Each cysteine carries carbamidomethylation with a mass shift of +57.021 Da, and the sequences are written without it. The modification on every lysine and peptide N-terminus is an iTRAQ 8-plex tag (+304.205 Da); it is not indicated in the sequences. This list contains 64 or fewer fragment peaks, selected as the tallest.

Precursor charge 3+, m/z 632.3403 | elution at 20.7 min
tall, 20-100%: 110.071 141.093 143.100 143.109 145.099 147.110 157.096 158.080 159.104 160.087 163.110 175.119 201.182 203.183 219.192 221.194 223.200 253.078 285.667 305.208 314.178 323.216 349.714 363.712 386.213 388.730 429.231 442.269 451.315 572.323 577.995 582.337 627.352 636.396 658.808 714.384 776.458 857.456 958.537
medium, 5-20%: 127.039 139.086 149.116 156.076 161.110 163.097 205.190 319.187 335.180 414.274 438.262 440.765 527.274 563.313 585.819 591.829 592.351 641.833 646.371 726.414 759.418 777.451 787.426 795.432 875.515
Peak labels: none
Best hit: none found

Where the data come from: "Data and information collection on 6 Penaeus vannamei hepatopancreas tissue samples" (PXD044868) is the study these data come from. The biological material was derived from Penaeus vannamei. Conditions of this sample: material: hepatopancreas; treatment: white spot syndrome virus infection; time: 12 h post infection. Enzymatic digestion was performed using trypsin. The peptides were measured on Q Exactive HF.